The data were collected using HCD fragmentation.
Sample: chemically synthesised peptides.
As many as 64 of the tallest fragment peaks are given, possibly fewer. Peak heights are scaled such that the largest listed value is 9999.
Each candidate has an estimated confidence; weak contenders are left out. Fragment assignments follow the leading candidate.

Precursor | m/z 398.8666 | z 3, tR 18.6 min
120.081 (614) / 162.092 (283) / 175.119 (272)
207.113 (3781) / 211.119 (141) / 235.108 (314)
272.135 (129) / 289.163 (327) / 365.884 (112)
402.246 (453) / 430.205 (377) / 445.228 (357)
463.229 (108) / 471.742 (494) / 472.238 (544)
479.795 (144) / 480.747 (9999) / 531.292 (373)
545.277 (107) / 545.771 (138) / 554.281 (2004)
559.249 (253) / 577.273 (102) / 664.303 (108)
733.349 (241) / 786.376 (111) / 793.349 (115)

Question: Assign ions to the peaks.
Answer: 175.12 y1, 289.16 y2, 402.25 y3, 531.29 y4, 733.35 y6, 445.23 y7^2, 480.75 y8^2, 554.28 y9^2, 235.11 b2, 664.30 b6, 793.35 b7, 272.14 y2-NH3, 471.74 y8-H2O^2, 472.24 y8-NH3^2, 545.28 y9-H2O^2, 545.77 y9-NH3^2, 207.11 a2, 430.21 int ARSD, 120.08 Imm-F

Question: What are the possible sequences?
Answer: SFARSDELNR [secure]